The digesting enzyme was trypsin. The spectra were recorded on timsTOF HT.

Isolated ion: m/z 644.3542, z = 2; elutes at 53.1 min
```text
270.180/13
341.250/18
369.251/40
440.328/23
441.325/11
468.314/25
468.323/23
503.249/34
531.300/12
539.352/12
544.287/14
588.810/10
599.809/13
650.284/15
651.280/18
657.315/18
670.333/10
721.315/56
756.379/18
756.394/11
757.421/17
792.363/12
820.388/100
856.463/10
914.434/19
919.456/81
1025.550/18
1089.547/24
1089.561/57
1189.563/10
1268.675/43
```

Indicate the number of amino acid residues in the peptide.
Its length is 13 residues.

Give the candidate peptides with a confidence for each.
1) VVGLVVAM(ox)PDGSK: almost certain, 99%

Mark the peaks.
int. VGL (270.180); b4 (369.251); b5 (468.314); y5 (503.249); y6 (650.284); y7 (721.315); y8-CH4SO (756.394); y8 (820.388); y9 (919.456); y11 (1089.561)

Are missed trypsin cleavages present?
Count: 0.

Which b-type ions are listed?
b4 and b5.

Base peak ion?
The ion y8 accounts for m/z 820.388: the last 8 residues (VAMPDGSK), charge 1+.

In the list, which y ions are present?
y5, y6, y7, y8, y9 and y11.